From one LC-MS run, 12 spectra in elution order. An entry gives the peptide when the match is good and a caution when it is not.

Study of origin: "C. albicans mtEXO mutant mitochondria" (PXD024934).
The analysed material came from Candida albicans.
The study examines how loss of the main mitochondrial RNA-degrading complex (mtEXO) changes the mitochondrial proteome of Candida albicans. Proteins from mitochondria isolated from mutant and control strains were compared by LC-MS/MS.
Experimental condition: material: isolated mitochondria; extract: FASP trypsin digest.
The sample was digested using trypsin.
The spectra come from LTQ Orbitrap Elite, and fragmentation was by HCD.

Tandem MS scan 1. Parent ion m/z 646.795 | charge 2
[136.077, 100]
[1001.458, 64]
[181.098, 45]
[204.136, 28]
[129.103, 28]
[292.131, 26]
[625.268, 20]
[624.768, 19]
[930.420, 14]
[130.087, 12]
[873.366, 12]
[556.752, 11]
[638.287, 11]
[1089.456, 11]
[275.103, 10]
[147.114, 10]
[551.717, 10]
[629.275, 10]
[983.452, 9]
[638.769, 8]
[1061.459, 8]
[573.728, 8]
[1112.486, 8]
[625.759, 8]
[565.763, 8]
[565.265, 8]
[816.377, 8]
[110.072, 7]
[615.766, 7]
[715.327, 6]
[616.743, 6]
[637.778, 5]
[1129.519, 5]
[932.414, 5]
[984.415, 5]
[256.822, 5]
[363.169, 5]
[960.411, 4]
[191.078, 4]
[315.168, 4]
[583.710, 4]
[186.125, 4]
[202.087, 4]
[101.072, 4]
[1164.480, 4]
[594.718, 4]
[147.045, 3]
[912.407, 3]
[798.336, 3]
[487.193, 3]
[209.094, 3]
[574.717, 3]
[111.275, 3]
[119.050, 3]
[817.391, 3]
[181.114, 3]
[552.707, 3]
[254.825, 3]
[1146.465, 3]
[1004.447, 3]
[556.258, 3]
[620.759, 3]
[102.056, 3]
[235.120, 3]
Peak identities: y1 = 147.114; y2 = 204.136; y7 = 715.327; y8 = 816.377; y9 = 930.420; y10 = 1001.458; y11 = 1129.519; y11²⁺ = 565.265; b2 = 292.131; b3 = 363.169; b10 = 1089.456; b11 = 1146.465; y1-H2O = 129.103; y1-NH3 = 130.087; y2-H2O = 186.125; y9-H2O = 912.407; y10-H2O = 983.452; y11-NH3 = 1112.486; y11-H2O²⁺ = 556.258; y11-NH3²⁺ = 556.752; b2-NH3 = 275.103; a10 = 1061.459; precursor-NH3²⁺ = 638.287; imm(Q) = 101.072; imm(Y) = 136.077; y11²⁺ 13C = 565.763
ID: YQANTSTTAEGK plus a sodium ion in place of a proton (+21.982 Da), site not determined
Assignment confidence: 0.90

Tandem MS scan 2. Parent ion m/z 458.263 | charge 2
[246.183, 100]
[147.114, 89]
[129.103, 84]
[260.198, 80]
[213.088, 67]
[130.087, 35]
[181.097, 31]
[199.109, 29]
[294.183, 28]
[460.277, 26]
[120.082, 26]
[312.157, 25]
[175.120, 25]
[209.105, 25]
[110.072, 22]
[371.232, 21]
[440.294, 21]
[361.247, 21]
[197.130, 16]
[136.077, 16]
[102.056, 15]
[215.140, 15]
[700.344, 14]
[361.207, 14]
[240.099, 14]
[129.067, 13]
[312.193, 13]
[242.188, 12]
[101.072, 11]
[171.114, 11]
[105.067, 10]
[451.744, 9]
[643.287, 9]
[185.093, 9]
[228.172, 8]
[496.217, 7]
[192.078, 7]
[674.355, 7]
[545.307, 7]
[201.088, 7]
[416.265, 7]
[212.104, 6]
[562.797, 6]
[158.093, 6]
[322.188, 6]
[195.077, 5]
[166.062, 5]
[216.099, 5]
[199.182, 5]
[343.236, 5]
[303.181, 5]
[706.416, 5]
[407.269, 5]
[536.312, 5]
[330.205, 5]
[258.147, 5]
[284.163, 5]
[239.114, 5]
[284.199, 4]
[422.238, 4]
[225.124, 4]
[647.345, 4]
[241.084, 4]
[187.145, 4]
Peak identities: y1 = 147.114; y6 = 706.416; y7²⁺ = 422.238; b2 = 209.105; b3 = 322.188; y1-H2O = 129.103; y1-NH3 = 130.087; y2-H2O = 258.147; imm(E) = 102.056; imm(H) = 110.072; imm(F) = 120.082
ID: AHIVAFEK isolated at M+1
Assignment confidence: 0.90
Other contenders: AHLVAFEK isolated at M+1, 0.05
I/L variants: identical fragment masses.
Modified residues: none; Molecular formula: C43H67N11O11; Bonds covered: 4 of 7; Order not shown by the fragments: V4-E7

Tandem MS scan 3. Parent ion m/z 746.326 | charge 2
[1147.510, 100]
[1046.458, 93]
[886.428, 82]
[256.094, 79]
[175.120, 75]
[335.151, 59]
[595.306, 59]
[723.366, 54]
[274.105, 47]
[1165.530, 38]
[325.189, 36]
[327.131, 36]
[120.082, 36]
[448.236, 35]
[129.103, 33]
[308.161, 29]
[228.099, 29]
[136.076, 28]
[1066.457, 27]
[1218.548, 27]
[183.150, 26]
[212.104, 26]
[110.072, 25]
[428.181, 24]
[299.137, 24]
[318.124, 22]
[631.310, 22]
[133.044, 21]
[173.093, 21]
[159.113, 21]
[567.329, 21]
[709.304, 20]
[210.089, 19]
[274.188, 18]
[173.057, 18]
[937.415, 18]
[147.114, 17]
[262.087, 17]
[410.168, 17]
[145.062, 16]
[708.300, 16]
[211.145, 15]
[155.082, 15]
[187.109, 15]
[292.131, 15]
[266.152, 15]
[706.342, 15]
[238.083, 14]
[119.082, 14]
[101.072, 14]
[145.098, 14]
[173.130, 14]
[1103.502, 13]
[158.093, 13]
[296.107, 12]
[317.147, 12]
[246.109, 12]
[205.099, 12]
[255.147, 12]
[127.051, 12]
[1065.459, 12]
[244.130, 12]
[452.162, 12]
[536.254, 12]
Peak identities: y1 = 175.120; y2 = 335.151; y3 = 448.236; y4 = 595.306; y5 = 723.366; y6 = 886.428; y7 = 1046.458; y8 = 1147.510; y9 = 1218.548; b2 = 173.057; b3 = 274.105; y1-NH3 = 158.093; y2-NH3 = 318.124; y5-NH3 = 706.342; b3-H2O = 256.094; b4-H2O = 327.131; b5-H2O = 428.181; a2 = 145.062; a3 = 246.109; internal TA-CO = 145.098; internal TA-H2O = 155.082; internal TA = 173.093; internal TC(+57.02) = 262.087; internal YQ = 292.131; internal C(+57.02)YQ = 452.162; imm(Q) = 101.072; imm(F) = 120.082; imm(C(cam)) = 133.044; imm(Y) = 136.076
ID: N(+0.98)GTATC(+57.02)YQFIC(+57.02)R
Assignment confidence: 0.99
Modified residues: deamidation on N1, carbamidomethylation on C6 and carbamidomethylation on C11; Molecular formula: C62H94N18O21S2; Bonds covered: 10 of 11; Order not shown by the fragments: N1-G2

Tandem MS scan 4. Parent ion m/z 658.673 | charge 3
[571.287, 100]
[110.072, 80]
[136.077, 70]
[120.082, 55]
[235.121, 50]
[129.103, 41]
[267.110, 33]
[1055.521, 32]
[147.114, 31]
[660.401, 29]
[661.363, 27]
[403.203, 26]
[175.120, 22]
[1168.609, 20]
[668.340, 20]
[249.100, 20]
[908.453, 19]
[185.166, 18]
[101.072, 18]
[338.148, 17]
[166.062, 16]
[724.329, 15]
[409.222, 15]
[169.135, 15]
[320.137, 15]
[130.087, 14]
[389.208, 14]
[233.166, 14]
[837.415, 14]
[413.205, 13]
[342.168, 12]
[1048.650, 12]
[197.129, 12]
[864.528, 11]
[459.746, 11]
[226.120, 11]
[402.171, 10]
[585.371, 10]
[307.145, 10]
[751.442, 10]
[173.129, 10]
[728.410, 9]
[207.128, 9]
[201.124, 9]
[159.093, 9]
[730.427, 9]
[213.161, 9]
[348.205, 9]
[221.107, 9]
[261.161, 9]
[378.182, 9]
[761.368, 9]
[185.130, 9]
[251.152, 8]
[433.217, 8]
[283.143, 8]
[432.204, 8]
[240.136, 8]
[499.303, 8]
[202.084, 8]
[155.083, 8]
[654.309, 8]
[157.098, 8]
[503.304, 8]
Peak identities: y1 = 175.120; y3 = 409.222; y6 = 724.329; y7 = 837.415; y8 = 908.453; y9 = 1055.521; y10 = 1168.609; b5 = 571.287; b6 = 668.340; b7²⁺ = 403.203; b8²⁺ = 459.746; internal AI = 185.130; internal LF-CO = 233.166; internal PH = 235.121; internal HL = 251.152; internal LF = 261.161; internal PHL = 348.205; imm(H) = 110.072; imm(F) = 120.082; imm(Y) = 136.077
ID: RGELDPHLFAIAEDAYR isolated at M+1
Assignment confidence: 0.99
Modified residues: none; Molecular formula: C88H133N25O27; Bonds covered: 9 of 16; Order not shown by the fragments: R1-D5, A12-D14, A15-Y16

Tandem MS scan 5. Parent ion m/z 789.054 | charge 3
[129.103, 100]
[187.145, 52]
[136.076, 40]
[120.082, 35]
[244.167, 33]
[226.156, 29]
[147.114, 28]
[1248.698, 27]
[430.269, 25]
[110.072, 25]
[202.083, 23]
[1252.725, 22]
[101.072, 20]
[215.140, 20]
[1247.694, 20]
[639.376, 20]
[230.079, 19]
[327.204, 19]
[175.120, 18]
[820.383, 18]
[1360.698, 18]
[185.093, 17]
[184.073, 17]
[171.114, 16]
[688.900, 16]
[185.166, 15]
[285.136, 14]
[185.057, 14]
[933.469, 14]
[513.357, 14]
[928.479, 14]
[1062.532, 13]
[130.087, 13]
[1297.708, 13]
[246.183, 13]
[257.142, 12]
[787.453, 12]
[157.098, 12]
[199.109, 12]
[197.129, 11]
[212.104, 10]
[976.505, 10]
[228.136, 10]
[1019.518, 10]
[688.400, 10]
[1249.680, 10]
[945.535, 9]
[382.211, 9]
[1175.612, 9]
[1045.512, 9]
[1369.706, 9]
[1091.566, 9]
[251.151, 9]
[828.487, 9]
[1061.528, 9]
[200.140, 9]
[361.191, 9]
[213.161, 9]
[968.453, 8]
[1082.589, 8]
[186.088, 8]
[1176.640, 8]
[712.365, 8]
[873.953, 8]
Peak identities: y1 = 147.114; y2 = 246.183; y4²⁺ = 244.167; y8 = 945.535; y9 = 1082.589; y12 = 1369.706; y15²⁺ = 873.953; y18²⁺ = 1019.518; y19³⁺ = 712.365; b2 = 230.079; y1-H2O = 129.103; y1-NH3 = 130.087; a2 = 202.083; imm(Q) = 101.072; imm(H) = 110.072; imm(F) = 120.082; imm(Y) = 136.076
ID: NDPSGFYTIESAHTVEEQIVK isolated at M+1
Assignment confidence: 0.90
Modified residues: none; Molecular formula: C104H158N26O37; Bonds covered: 9 of 20; Order not shown by the fragments: N1-D2, S4-F6, Y7-I9, E10-A12, T14-E17, Q18-I19

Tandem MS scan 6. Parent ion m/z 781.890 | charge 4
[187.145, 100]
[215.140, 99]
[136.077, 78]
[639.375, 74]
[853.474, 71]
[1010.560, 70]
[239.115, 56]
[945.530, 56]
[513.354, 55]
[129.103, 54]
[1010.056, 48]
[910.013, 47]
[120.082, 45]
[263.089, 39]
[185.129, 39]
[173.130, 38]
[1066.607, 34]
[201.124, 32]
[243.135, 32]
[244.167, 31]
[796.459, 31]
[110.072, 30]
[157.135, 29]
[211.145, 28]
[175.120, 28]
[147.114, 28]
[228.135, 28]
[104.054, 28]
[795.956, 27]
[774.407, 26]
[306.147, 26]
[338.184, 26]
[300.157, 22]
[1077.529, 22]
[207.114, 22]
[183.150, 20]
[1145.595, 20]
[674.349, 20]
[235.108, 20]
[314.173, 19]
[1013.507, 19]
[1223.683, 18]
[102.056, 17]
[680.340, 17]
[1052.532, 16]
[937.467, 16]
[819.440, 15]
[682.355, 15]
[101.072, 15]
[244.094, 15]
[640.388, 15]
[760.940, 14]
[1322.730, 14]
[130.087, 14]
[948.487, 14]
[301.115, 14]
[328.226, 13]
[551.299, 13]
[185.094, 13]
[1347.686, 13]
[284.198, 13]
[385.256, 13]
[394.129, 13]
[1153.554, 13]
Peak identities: y1 = 147.114; y2 = 244.167; y7 = 819.440; y8 = 948.487; y9 = 1077.529; b2 = 201.124; y1-H2O = 129.103; y1-NH3 = 130.087; a2 = 173.130; imm(E) = 102.056; imm(F) = 120.082; imm(Y) = 136.077
ID: LSGNELAIWRPSTDEYTLEEGNEFKPK isolated at M+1
Assignment confidence: 0.45
Other contenders: LSGN(+0.98)ELAIWRPSTDEYTLEEGNEFKPK, 0.15
The 1 Da shift has two readings: isotope or deamidation.

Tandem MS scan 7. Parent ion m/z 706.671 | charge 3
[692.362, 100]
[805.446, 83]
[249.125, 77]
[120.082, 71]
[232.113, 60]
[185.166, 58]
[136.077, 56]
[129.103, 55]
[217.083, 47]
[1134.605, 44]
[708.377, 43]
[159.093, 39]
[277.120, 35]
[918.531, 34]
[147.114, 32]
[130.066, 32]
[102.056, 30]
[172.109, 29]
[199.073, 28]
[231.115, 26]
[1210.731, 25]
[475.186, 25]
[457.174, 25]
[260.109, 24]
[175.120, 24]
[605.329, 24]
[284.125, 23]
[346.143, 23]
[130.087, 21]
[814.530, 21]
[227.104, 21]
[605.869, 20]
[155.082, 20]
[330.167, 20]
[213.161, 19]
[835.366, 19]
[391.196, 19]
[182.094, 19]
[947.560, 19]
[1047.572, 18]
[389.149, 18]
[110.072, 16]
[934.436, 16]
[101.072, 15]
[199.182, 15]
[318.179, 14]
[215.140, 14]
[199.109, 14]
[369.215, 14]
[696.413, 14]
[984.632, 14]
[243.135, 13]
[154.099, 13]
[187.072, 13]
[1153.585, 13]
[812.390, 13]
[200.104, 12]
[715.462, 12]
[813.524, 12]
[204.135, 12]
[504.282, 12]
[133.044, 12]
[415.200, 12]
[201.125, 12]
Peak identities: y1 = 147.114; y7 = 835.366; y8 = 934.436; b2 = 217.083; y1-H2O = 129.103; y1-NH3 = 130.087; b2-H2O = 199.073; imm(Q) = 101.072; imm(E) = 102.056; imm(H) = 110.072; imm(W) = 159.093
ID: TDVAHQMWTIVDANQEMK isolated at M+1
Assignment confidence: 0.60

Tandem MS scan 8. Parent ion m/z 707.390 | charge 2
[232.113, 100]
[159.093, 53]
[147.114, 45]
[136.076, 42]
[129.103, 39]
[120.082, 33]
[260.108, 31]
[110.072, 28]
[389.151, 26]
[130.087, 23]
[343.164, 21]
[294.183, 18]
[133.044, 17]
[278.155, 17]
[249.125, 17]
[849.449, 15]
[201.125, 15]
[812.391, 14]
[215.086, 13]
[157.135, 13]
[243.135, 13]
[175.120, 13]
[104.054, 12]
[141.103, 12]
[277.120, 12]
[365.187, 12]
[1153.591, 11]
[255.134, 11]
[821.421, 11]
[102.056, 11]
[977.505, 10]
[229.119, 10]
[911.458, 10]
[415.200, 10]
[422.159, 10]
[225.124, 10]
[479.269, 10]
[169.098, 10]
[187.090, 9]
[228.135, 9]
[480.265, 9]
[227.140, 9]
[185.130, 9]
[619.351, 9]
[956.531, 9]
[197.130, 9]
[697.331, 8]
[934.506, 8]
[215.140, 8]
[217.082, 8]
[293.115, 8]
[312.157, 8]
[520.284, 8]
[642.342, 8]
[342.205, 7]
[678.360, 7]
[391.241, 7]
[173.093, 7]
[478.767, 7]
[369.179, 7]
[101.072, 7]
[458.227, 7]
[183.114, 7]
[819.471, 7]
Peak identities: y1 = 147.114; y2 = 278.155; y3 = 365.187; y7 = 819.471; y8 = 956.531; y8²⁺ = 478.767; b2 = 228.135; b3 = 343.164; b7 = 821.421; b8 = 934.506; y1-H2O = 129.103; y1-NH3 = 130.087; internal DLL = 342.205; imm(M) = 104.054; imm(H) = 110.072; y8²⁺ 13C = 479.269
ID: LNDLHDLLLSMK isolated at M+2
Assignment confidence: 0.99
Modified residues: none; Molecular formula: C62H106N16O19S; Bonds covered: 9 of 11; Order not shown by the fragments: L1-N2, D6-L7

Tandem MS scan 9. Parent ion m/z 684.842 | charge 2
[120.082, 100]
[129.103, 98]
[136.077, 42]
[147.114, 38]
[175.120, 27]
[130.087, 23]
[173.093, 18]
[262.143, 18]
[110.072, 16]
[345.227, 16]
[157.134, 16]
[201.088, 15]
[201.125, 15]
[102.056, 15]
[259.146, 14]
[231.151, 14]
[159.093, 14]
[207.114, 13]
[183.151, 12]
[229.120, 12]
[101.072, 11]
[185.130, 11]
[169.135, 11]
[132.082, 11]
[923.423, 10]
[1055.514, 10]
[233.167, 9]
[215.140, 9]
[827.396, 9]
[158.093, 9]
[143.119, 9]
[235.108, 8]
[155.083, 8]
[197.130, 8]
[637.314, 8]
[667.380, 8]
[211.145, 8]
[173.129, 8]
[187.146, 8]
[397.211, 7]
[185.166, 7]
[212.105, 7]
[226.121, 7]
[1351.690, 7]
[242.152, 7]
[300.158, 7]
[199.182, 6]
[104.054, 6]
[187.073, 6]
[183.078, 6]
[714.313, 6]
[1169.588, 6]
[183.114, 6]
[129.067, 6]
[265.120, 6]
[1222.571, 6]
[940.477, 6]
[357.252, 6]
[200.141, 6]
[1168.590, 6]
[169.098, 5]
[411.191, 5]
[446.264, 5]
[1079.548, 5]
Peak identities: y1 = 147.114; y2 = 262.143; y4 = 446.264; y6 = 714.313; y7 = 827.396; y8 = 940.477; y9 = 1055.514; y10 = 1168.590; b2 = 201.088; b8 = 923.423; b11 = 1222.571; y1-H2O = 129.103; y1-NH3 = 130.087; b2-H2O = 183.078; b4-H2O = 411.191; a1 = 102.056; a2 = 173.093; internal ALD = 300.158; imm(M) = 104.054; y10 13C = 1169.588
ID: EALDLIMDAIDK with a sodium ion in place of a proton (+21.982 Da) (unlocalised)
Assignment confidence: 0.90

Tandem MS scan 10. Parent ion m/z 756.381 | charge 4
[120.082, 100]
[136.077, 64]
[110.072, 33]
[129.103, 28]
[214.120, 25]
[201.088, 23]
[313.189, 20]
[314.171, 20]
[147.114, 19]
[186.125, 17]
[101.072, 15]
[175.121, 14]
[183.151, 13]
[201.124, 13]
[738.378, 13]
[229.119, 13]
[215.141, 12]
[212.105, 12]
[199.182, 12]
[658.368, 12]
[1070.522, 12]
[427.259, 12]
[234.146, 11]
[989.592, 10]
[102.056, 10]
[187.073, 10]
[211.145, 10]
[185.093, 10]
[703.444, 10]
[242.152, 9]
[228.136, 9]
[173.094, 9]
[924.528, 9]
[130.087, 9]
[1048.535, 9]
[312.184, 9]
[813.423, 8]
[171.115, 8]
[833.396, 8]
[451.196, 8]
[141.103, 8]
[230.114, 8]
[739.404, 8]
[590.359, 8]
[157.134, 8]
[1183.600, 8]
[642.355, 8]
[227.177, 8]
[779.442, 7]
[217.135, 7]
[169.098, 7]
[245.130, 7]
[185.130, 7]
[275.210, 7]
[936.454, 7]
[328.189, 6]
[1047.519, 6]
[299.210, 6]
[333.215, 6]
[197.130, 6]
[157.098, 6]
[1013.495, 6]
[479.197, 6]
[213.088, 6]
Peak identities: y1 = 147.114; y2 = 275.210; y8 = 1013.495; y9 = 1070.522; y10 = 1183.600; y1-H2O = 129.103; y1-NH3 = 130.087; b4-NH3 = 479.197; a1 = 101.072; imm(E) = 102.056; imm(H) = 110.072; imm(F) = 120.082; imm(Y) = 136.077
ID: QFGYLFPN(+0.98)TEFEIHLIGPEAYYDKK isolated at M+2
Assignment confidence: 0.30
Other contenders: QFGYLFPNTEFEIHLIGPEAYYDKK isolated at M+3, 0.25
The 1 Da shift has two readings: isotope or deamidation.

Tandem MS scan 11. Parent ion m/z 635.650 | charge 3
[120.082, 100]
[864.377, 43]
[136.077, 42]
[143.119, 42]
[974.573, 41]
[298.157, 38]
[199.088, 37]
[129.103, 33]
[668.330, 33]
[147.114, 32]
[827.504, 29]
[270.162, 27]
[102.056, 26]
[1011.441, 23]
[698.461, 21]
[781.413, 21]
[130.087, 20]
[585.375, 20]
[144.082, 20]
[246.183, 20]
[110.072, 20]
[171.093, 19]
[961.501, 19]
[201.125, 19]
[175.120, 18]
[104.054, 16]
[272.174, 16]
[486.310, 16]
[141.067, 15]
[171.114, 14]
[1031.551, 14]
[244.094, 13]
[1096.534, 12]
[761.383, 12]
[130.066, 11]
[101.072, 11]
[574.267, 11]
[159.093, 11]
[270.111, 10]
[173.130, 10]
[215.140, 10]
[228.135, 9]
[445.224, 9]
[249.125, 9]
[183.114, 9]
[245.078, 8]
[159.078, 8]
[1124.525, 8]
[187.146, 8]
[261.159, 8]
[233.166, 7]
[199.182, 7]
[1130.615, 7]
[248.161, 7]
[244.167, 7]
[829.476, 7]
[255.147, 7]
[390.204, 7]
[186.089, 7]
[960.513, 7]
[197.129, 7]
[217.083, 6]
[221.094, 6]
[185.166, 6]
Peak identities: y1 = 147.114; y2 = 246.183; y6 = 668.330; y7 = 781.413; b2 = 171.114; b8 = 864.377; b9 = 1011.441; b10 = 1124.525; y1-H2O = 129.103; y1-NH3 = 130.087; a2 = 143.119; a10 = 1096.534; imm(Q) = 101.072; imm(E) = 102.056; imm(F) = 120.082; imm(Y) = 136.077
ID: GIDEQLADFIIGYSDVK with a sodium ion in place of a proton (+21.982 Da) (unlocalised)
Assignment confidence: 0.40

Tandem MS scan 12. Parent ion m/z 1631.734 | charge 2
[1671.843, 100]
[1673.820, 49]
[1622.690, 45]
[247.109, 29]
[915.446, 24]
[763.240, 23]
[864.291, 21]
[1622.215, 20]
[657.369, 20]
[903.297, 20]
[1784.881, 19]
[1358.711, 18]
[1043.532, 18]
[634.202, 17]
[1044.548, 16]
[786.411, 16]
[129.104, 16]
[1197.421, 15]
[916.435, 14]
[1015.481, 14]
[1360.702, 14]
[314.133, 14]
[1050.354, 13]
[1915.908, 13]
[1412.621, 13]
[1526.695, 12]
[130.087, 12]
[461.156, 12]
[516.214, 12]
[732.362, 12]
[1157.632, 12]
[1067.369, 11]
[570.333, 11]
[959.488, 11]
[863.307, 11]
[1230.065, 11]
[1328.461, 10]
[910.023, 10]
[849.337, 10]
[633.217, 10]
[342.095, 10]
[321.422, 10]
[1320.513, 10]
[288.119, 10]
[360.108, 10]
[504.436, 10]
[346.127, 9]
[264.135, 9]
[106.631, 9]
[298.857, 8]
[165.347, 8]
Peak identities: y4 = 570.333; y5 = 657.369; y6 = 786.411; y7 = 915.446; y8 = 1043.532; y11 = 1358.711; y14 = 1671.843; y15 = 1784.881; b9 = 1067.369; y1-H2O = 129.104; y1-NH3 = 130.087; y17-NH3²⁺ = 1015.481; b5-H2O = 633.217; b5-NH3 = 634.202; b6-NH3 = 763.240; b7-H2O = 863.307; b7-NH3 = 864.291; b9-NH3 = 1050.354; b10-NH3 = 1197.421; b11-NH3 = 1328.461; a2 = 264.135; precursor-NH3²⁺ = 1622.215; internal ETG = 288.119; internal EDD-H2O = 342.095; internal DET = 346.127; internal EDD = 360.108; internal DDET = 461.156; internal PTDMA = 516.214
ID: QYEDDETGEFMMLPTDMALKEESYFLK isolated at M+2
Assignment confidence: 0.90
Modified residues: none; Molecular formula: C144H214N30O50S3; Bonds covered: 9 of 26; Order not shown by the fragments: Q1-E9, F10-M12, P14-D16, M17-L19, Y24-K27